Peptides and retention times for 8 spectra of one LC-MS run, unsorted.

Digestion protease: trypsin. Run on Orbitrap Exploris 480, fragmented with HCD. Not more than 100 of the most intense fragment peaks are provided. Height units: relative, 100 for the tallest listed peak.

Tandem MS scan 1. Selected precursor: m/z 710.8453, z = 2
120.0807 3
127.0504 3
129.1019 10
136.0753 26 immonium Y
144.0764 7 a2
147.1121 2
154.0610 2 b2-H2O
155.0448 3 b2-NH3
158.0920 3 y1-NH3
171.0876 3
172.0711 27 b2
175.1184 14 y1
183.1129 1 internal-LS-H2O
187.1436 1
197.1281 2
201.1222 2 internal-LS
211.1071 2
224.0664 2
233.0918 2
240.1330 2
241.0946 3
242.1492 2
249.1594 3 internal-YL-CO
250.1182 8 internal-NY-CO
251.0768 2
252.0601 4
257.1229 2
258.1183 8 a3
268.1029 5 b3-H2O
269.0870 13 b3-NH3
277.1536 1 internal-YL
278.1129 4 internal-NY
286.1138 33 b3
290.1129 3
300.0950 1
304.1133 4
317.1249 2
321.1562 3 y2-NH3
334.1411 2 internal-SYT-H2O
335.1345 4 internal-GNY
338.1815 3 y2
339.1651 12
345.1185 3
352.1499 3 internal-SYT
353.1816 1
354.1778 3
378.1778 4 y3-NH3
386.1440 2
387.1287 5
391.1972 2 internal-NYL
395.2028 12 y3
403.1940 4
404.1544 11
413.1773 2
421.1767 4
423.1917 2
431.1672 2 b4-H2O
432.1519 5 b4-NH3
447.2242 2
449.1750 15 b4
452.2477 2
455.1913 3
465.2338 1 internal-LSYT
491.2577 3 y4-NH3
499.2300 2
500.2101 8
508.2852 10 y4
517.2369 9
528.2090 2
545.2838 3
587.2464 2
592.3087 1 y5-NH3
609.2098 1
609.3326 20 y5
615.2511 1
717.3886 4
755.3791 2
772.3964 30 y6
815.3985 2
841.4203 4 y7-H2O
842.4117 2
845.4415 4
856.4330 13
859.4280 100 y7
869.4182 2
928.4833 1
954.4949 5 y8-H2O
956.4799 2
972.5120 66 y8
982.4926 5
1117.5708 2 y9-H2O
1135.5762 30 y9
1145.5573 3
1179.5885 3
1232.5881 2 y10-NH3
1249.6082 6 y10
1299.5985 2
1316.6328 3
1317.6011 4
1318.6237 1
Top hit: NGNYLSYTLGYR
Reliability: 99%
RT (min): 39.0

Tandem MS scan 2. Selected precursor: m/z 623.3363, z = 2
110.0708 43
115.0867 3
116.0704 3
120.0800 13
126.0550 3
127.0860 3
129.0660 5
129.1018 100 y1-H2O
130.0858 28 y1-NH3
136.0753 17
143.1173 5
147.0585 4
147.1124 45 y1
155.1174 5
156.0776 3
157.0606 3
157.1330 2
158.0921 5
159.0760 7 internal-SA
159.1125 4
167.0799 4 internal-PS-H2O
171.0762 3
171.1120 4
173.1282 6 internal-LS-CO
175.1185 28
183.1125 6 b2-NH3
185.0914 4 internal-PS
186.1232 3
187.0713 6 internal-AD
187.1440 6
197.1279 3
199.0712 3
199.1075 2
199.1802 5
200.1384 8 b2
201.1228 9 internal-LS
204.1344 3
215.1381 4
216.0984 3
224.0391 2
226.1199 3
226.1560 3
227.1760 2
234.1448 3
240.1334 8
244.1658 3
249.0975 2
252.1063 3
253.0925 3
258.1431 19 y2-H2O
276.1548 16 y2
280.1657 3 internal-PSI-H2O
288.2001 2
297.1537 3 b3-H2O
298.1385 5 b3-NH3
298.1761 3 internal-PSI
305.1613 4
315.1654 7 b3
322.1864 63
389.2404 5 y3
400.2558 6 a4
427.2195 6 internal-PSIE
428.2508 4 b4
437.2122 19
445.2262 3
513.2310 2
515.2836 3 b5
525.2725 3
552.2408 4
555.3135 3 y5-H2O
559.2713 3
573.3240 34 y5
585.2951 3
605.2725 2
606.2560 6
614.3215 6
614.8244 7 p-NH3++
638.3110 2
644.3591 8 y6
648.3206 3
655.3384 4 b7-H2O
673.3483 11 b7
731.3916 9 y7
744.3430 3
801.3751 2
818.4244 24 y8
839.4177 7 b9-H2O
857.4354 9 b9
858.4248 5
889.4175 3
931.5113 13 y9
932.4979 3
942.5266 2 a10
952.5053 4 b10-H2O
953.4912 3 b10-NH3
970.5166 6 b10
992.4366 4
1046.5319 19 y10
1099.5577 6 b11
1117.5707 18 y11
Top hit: KADLSSAPSIEK
Reliability: 99%
RT (min): 21.4

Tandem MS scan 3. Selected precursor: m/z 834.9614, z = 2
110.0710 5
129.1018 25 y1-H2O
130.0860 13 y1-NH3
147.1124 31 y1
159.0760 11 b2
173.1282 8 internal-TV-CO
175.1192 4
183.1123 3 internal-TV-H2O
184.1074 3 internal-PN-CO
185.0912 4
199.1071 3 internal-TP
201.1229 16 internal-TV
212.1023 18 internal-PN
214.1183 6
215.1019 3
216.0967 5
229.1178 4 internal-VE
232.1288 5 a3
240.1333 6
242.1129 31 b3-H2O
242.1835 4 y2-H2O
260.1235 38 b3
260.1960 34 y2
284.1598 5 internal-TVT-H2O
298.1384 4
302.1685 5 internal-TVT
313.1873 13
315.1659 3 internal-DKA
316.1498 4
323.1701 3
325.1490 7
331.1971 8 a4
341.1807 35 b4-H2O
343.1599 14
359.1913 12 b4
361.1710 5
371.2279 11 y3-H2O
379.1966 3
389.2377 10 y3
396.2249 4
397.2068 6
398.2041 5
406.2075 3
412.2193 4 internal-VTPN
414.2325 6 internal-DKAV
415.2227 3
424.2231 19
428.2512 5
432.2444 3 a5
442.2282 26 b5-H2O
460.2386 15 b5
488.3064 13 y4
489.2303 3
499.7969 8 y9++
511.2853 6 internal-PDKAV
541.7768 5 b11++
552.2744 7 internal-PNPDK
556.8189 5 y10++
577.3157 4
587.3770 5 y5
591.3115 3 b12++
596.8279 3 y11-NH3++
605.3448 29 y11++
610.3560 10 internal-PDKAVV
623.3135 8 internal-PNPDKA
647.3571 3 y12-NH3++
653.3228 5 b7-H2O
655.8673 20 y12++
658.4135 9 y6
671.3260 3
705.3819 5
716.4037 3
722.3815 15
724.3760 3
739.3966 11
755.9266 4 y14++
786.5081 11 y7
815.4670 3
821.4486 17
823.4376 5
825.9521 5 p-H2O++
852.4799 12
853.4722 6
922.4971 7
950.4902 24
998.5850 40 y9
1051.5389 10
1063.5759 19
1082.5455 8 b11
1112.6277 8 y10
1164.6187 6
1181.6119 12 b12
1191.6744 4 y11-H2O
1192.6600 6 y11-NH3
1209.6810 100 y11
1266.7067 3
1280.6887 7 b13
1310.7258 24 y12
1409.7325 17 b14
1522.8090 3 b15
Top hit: TGTVTPNPDKAVVEIK
Reliability: 99%
RT (min): 28.6

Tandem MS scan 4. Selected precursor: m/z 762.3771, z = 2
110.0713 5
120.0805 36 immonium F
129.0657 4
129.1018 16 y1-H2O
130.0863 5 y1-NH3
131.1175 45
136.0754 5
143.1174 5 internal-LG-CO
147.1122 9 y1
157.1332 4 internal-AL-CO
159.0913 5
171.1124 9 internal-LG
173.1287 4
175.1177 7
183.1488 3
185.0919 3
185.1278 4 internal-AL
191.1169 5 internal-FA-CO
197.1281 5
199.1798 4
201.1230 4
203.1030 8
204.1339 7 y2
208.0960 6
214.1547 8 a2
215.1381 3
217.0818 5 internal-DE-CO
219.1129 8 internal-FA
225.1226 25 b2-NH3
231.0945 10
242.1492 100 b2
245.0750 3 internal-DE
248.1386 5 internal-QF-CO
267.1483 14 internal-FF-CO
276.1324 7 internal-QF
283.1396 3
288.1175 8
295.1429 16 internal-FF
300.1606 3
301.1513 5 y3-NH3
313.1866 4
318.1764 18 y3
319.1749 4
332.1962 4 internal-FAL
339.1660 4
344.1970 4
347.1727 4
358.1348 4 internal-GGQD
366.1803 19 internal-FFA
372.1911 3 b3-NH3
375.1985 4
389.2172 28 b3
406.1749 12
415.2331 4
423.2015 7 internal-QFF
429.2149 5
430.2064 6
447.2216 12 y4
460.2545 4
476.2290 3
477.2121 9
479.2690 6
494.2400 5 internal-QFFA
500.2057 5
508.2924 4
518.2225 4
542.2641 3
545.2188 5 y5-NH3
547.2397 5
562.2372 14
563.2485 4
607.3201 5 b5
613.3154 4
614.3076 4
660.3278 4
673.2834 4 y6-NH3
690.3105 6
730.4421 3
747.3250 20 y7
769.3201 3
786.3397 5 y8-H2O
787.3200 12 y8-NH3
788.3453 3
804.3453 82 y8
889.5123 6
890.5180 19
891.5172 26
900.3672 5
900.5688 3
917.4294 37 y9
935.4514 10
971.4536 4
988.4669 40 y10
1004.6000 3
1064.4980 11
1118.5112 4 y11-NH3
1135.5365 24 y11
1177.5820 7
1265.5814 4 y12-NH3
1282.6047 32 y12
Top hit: LQFFALGGQDENGK
Reliability: 99%
RT (min): 42.6

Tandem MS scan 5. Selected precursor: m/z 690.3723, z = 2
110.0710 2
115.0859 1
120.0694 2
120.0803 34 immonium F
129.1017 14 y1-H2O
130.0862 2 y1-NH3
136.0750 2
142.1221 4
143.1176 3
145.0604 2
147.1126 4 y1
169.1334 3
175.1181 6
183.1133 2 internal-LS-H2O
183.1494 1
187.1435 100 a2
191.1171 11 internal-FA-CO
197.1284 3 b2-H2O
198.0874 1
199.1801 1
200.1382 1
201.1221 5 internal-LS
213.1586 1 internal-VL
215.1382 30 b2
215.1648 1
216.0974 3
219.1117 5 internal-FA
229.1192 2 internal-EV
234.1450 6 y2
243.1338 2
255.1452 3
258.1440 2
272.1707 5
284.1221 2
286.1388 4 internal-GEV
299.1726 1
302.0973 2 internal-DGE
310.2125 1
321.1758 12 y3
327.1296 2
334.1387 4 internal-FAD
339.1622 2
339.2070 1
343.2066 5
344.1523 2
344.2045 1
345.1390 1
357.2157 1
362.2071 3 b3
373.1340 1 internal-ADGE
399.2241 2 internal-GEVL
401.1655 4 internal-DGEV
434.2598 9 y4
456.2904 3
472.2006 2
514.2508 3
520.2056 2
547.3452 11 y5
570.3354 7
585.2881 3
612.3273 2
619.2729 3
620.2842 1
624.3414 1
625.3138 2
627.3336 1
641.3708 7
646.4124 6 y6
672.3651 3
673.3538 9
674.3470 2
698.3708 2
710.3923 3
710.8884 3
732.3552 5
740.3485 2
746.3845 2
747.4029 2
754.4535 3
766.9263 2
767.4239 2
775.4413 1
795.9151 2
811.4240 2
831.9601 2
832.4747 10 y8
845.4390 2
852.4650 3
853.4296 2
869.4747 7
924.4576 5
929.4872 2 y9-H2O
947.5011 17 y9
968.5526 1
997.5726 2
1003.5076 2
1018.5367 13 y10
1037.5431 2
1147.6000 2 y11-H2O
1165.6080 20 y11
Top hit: TIFADGEVLLSSK
Reliability: 99%
RT (min): 43.2

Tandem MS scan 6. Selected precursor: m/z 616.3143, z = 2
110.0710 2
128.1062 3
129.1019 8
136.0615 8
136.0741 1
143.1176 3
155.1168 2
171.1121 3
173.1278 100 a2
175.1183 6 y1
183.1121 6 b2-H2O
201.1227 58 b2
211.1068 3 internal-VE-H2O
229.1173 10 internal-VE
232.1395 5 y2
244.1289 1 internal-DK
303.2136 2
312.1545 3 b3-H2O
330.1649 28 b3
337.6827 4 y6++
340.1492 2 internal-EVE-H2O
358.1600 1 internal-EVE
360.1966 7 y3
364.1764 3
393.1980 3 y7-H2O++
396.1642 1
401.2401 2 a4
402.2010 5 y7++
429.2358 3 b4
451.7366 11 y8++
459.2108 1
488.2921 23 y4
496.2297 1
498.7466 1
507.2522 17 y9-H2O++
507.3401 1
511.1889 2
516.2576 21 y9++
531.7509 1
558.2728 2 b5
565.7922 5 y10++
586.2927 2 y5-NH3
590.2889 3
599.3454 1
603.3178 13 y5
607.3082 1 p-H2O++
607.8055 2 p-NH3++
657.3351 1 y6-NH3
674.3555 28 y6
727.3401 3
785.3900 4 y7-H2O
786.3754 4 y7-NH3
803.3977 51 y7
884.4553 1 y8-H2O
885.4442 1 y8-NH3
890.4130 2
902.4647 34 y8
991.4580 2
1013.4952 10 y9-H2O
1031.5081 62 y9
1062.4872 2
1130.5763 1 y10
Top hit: TVEVEADKQGR
Reliability: 99%
RT (min): 14.5

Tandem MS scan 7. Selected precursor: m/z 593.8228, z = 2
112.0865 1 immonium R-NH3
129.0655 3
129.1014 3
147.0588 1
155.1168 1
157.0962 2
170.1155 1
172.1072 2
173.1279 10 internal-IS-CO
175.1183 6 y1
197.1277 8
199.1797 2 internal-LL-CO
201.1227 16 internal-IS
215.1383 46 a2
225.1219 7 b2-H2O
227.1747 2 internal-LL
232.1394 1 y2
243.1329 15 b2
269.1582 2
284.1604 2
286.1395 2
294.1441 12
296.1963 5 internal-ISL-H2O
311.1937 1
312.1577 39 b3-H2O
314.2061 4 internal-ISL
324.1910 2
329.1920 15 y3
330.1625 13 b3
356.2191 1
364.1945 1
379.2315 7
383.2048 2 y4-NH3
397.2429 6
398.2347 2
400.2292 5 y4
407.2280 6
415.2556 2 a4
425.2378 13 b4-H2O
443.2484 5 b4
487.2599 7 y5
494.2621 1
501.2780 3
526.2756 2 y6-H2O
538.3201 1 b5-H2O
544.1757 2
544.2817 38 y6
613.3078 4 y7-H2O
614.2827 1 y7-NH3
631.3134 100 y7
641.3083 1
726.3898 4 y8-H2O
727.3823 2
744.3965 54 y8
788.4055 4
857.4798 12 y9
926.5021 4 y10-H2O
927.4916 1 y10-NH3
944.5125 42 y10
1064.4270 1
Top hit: EISLLSGSAPGR
Reliability: 99%
RT (min): 34.3

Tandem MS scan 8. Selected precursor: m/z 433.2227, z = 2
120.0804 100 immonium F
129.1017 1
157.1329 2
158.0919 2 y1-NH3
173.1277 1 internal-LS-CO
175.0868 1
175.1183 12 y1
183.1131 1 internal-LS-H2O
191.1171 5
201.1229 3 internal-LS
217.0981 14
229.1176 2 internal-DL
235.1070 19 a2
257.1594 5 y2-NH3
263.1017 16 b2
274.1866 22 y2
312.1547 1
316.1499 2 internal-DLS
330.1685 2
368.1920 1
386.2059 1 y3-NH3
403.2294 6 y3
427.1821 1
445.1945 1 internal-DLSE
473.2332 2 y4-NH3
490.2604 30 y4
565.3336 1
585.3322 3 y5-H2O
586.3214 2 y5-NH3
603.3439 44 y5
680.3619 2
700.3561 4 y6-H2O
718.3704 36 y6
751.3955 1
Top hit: FDLSEVR
Reliability: 99%
RT (min): 32.6